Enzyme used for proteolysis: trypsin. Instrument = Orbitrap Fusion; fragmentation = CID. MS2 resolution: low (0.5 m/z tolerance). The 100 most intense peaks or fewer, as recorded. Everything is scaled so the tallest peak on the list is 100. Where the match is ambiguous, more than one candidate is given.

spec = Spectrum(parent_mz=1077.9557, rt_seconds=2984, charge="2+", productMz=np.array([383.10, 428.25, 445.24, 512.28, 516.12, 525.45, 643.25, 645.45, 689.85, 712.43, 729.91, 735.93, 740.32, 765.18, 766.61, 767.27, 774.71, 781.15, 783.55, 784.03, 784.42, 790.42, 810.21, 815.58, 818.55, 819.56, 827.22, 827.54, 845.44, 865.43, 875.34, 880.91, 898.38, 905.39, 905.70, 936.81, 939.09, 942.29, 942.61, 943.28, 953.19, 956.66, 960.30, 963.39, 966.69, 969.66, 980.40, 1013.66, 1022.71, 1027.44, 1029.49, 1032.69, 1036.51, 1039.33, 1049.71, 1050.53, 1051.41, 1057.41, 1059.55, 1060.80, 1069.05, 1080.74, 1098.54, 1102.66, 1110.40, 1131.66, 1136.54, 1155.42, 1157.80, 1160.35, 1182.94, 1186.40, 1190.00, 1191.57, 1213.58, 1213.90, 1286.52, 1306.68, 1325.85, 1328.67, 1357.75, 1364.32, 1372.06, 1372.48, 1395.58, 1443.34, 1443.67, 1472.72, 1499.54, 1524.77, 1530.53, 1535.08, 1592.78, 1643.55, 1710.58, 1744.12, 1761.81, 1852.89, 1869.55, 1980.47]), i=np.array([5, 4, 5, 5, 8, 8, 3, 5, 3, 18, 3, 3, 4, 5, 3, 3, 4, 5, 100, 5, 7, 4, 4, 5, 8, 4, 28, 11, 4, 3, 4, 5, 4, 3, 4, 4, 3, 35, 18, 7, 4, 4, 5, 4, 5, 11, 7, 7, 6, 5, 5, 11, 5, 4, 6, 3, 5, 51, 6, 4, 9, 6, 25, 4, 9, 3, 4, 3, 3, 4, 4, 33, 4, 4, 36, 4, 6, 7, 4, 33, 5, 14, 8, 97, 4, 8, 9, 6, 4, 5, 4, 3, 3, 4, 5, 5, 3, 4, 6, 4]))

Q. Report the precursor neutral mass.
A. Subtract 1.00728 from the m/z and multiply the result by 2: 2153.897 Da.

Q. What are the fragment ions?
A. 383.10 [b3], 428.25 [y4-17], 445.24 [y4], 512.28 [b4], 516.12 [y5], 712.43 [y7 or b6], 783.55 [y8], 810.21 [b7-17], 827.22 [b7], 898.38 [y9], 942.29 [b8], 969.66 [y10], 1029.49 [a9], 1039.33 [b9-18], 1057.41 [b9], 1069.05 [parent-18^2], 1098.54 [y11], 1186.40 [b10], 1213.58 [y12], 1328.67 [y13], 1372.48 [b12], 1443.34 [b13], 1443.67 [y14], 1710.58 [b16], 1852.89 [b18]

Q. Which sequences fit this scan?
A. (pyro)-QRDEAEDDDEADAPVAAAQR [99%]

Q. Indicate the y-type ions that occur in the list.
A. y4, y5, y8, y9, y10, y11, y12, y13 and y14.

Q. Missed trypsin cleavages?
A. 1 missed, following R2.

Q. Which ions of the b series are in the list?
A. b3, b4, b7, b8, b9, b10, b12, b13, b16 and b18.